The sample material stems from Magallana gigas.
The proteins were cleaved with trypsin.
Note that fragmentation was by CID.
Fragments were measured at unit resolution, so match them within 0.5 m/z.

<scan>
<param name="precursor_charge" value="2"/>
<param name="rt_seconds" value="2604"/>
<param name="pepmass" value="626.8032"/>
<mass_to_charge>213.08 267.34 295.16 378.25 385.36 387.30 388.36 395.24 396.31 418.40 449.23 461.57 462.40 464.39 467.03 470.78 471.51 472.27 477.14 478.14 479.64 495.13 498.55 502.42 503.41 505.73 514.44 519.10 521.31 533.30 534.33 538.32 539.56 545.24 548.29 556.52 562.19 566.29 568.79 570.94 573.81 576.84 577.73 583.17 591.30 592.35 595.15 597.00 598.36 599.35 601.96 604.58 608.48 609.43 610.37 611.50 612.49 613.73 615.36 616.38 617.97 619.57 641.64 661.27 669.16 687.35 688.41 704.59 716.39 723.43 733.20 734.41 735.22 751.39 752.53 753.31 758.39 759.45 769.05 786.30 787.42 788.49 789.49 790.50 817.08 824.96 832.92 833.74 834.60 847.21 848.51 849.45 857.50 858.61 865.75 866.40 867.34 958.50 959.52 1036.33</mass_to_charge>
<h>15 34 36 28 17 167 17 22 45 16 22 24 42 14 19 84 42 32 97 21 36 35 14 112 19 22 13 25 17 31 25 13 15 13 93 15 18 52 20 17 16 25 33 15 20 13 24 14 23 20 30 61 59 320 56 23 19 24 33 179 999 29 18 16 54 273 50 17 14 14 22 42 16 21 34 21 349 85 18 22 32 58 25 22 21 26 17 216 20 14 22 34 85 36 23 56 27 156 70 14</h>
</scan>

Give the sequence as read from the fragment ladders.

In neutral form, the 2+ precursor at m/z 626.8032 has a mass of 1251.592 Da.

y ions in order from the C-terminus, measured from water plus a proton (19.018):
y ion 387.30: +368.28 = an unresolved gap
y ion 502.42: +115.12 = D
y ion 616.38: +113.96 = N
y ion 687.35: +70.97 = A
y ion 758.39: +71.04 = A
y ion 857.50: +99.11 = V
y ion 958.50: +101.00 = T
From the last y ion to the intact peptide (MH+): 294.10 = a gap that fits F + F, or F + M(+15.99), or M + Y, or M(+15.99) + M(+15.99) (order open)

The b series is read from the N-terminus and starts from a proton (1.007):
b2 295.16: +294.15 = a gap that fits F + F, or F + M(+15.99), or M + Y, or M(+15.99) + M(+15.99) (order open)
b3 396.31: +101.15 = T
b5 566.29: +169.98 = a gap that fits A + V, or G + L/I (order open)
b7 751.39: +185.10 = a gap that fits A + N, or G + K/Q (order open)
b8 866.40: +115.01 = D
Spacing between the final b ion and MH+ minus water: 368.19 = an unresolved gap

Combined: {294.15}TVAAND{368.28}. These steps give only the mass of each gap.

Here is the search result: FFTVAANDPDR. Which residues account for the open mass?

FF accounts for the 294.15 gap (calc. 294.137).
PDR accounts for the 368.28 gap (calc. 368.181).
The whole peptide comes to 1251.588 Da, against 1251.592 measured.

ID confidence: very high, 99%
Labelled peaks: 387.30 y3+; 502.42 y4+; 616.38 y5+; 687.35 y6+; 758.39 y7+; 857.50 y8+; 958.50 y9+; 295.16 b2+; 396.31 b3+; 566.29 b5+; 751.39 b7+; 866.40 b8+; 598.36 y5-H2O+; 470.78 y9-H2O++; 378.25 b3-H2O+; 548.29 b5-H2O+; 734.41 b7-NH3+; 848.51 b8-H2O+; 849.45 b8-NH3+; 609.43 a6+; 617.97 prec-H2O++; 388.36 y3+ isotope; 503.41 y4+ isotope; 688.41 y6+ isotope; 735.22 b7-NH3+ isotope; 759.45 y7+ isotope; 858.61 y8+ isotope; 867.34 b8+ isotope; 959.52 y9+ isotope